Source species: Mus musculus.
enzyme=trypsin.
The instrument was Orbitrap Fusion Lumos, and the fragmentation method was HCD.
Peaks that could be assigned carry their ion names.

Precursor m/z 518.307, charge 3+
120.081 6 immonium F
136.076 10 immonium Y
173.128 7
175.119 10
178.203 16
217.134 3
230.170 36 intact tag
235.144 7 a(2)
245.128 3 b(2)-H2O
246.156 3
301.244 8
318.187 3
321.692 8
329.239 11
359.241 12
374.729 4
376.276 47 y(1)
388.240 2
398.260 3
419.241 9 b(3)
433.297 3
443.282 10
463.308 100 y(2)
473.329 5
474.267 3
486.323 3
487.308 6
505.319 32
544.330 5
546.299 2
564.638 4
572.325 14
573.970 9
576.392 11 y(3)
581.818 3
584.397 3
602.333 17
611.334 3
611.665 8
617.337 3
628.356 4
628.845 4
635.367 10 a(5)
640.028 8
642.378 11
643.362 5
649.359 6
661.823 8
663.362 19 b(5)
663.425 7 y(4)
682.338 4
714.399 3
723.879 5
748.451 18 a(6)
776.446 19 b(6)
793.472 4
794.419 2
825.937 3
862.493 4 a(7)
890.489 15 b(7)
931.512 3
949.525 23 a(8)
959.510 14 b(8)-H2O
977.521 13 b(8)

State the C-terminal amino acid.
Lysine, symbol K.

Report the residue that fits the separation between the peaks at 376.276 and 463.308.
Delta = 87.032; match: serine (S) (residue mass 87.032).

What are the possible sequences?
YVRPFLNSISK[+229.1629] [near certain]

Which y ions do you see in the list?
y1, y2, y3 and y4.

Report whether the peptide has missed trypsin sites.
There are none.

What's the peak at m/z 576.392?
It is y(3) at m/z 576.392: the last 3 residues (ISK), charge 1+.